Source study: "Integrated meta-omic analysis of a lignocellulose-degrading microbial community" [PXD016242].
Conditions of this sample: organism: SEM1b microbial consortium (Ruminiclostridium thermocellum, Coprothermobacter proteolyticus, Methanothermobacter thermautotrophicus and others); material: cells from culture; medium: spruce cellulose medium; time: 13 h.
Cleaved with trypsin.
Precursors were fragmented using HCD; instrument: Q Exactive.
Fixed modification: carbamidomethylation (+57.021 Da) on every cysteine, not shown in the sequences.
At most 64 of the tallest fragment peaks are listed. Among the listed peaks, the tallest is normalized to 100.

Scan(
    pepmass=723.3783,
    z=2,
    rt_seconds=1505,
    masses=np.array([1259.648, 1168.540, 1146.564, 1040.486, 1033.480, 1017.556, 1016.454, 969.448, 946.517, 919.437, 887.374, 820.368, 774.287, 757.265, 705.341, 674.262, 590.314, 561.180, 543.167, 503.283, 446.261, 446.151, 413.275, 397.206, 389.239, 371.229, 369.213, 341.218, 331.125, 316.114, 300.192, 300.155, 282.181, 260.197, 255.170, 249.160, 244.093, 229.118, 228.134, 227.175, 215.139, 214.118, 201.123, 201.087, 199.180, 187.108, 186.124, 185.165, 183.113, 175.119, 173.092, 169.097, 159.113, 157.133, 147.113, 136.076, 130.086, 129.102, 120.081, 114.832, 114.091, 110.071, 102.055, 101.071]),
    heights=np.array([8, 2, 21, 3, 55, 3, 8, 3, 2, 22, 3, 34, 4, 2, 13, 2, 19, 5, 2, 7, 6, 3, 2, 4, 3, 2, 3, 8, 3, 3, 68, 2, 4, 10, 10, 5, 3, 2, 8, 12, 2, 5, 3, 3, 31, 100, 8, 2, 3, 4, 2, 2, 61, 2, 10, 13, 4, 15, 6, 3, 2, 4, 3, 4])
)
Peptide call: SVLINVDDSGGEIK (confidence 99%)
Modified residues: none
Mass error: +0.8 ppm
Backbone bonds with an ion: 12 of 13
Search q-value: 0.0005
Source protein: DUF1934 domain-containing protein (Cthe_1936, A3DGS5)
Residues: 103-116
Taxon: Acetivibrio thermocellus
Stretches of unproven order: S1-V2
Marked peaks:
187.108 b2
300.192 b3
159.113 a2
1033.480 y10
820.368 y8
199.180 int(LI-CO)
919.437 y9
1146.564 y11
590.314 y6
129.102 y1-H2O
705.341 y7
227.175 int(LI)
147.113 y1
260.197 y2
1259.648 y12
228.134 int(IN)
186.124 int(NV-CO)
341.218 int(LIN)
1016.454 y10-NH3
503.283 y5
446.261 y4
214.118 int(NV)
282.181 b3-H2O
130.086 y1-NH3
244.093 int(GGE)
102.055 immonium E
331.125 int(SGGE)
1040.486 b11-NH3
389.239 y3
371.229 y3-H2O
413.275 b4
300.155 int(GEI)
1168.540 b12-H2O
169.097 b2-H2O